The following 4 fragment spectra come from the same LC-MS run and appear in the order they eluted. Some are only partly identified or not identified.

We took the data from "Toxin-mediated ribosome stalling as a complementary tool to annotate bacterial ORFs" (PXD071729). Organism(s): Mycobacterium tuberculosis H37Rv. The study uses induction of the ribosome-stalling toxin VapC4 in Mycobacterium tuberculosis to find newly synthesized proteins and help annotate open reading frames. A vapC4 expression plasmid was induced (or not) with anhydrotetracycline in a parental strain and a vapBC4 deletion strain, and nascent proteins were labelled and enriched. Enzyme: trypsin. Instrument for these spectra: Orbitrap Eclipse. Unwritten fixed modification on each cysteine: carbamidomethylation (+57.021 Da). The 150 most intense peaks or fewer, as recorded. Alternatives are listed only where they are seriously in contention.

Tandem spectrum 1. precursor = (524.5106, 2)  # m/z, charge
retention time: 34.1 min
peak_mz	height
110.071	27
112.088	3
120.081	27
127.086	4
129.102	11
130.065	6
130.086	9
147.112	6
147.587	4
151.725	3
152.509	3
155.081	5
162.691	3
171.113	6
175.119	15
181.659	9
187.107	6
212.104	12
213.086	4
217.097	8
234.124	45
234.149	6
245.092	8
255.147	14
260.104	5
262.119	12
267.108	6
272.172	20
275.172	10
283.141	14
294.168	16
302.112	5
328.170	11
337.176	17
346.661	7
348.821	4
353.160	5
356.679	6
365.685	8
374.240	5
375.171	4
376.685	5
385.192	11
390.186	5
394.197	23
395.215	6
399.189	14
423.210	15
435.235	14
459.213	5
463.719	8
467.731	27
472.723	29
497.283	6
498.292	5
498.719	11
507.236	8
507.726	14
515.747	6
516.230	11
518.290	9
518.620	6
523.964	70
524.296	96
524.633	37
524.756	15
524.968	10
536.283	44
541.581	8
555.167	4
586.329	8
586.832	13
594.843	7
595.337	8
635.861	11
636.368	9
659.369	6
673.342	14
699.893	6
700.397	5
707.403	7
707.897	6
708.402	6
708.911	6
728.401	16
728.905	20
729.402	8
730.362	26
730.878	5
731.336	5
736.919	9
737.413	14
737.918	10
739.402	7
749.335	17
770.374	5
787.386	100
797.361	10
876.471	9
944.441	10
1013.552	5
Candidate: unassigned
Some peaks fit a peptide that may have been co-isolated: NFGGHTYPR (2+), giving y1 175.119, b2 262.119, y2 272.172, y3 435.235, y4 536.283, y5 673.342, y6 730.362, y7 787.386

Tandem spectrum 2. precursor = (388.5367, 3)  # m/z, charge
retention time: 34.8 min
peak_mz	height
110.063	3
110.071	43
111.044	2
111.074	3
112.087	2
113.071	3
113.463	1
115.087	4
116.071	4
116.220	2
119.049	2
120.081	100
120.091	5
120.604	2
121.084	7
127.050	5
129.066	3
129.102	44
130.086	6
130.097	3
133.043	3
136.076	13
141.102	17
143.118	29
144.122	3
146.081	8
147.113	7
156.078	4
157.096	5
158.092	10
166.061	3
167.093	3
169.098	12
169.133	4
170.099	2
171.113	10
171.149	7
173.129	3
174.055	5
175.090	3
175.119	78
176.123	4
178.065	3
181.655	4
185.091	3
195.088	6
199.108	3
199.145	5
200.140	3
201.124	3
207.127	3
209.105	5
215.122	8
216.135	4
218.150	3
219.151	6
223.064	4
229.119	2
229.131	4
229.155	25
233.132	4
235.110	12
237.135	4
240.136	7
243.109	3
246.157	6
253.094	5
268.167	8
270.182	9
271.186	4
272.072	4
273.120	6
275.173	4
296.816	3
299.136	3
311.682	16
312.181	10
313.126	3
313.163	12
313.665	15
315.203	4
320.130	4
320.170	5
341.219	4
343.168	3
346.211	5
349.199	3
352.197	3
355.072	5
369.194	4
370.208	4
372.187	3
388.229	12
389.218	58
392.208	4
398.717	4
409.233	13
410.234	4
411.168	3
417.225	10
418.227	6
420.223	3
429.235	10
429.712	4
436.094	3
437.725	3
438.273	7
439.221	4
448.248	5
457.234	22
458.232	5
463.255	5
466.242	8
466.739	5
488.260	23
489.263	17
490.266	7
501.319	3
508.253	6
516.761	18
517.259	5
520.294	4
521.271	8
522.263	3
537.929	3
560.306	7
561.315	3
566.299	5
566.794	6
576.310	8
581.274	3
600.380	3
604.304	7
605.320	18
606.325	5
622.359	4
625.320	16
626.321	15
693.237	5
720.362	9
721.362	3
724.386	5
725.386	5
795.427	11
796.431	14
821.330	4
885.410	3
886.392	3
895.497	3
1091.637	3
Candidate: none found

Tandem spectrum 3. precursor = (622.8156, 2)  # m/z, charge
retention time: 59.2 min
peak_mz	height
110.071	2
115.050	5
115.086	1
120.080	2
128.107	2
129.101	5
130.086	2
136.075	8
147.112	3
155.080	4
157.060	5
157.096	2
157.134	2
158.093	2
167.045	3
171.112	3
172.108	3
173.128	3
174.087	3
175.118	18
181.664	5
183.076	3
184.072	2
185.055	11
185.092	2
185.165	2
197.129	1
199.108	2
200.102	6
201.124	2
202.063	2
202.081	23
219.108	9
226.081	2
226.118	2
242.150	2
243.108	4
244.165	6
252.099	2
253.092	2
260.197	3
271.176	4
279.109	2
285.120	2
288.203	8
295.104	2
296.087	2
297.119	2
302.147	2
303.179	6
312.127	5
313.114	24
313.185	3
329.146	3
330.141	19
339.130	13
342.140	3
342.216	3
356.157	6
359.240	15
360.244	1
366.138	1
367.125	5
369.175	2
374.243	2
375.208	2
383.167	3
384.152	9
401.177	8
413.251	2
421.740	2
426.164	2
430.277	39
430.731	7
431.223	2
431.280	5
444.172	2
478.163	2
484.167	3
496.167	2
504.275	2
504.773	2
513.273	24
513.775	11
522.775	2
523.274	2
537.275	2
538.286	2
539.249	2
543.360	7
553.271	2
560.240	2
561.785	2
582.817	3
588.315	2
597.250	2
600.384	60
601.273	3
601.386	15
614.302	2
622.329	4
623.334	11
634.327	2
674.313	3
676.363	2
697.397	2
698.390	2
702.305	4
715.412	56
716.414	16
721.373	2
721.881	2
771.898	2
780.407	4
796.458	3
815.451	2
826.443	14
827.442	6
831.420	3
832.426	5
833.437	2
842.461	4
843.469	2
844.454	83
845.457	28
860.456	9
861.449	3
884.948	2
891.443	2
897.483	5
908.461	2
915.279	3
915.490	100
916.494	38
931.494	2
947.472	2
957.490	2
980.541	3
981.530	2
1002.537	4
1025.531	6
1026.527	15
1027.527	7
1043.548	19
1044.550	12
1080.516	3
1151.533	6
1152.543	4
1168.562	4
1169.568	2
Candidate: NPGSASTSSPALR (prob. 35%) or anything else (prob. 65%)
Identified fragments:
158.093 → y1-NH3
175.118 → y1
252.099 → b3-NH3
271.176 → y2-NH3
288.203 → y2
339.130 → b4-NH3
342.216 → y3-NH3
356.157 → b4
359.240 → y3
360.244 → y3 iso1
614.302 → parent-NH3²⁺
674.313 → a8
702.305 → b8

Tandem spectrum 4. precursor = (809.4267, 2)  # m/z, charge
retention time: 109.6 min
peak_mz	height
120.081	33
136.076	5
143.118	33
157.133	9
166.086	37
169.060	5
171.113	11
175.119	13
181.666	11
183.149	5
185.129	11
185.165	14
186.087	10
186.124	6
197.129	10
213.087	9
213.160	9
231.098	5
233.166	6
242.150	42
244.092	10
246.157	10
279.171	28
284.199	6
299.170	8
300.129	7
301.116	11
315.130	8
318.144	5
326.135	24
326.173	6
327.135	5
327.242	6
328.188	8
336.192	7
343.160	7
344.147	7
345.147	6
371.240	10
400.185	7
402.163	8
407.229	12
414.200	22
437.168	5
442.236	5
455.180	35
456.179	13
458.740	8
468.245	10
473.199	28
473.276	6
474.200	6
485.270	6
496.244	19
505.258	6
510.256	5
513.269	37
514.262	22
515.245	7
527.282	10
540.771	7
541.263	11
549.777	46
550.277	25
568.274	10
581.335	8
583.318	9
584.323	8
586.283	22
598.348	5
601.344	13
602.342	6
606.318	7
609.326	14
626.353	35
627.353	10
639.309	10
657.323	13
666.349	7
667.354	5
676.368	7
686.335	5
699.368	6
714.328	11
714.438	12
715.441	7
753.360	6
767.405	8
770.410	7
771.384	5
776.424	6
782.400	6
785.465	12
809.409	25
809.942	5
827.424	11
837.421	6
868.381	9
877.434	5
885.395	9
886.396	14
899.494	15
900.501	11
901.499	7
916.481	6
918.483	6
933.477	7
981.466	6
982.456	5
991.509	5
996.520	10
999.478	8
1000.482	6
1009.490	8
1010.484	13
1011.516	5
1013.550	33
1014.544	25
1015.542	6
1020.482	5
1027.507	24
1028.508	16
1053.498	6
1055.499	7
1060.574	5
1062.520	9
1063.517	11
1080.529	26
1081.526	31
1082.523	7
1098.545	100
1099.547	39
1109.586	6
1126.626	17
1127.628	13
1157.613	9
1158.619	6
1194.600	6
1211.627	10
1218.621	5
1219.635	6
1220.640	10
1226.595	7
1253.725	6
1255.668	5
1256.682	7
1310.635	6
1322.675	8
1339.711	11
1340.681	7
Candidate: not identified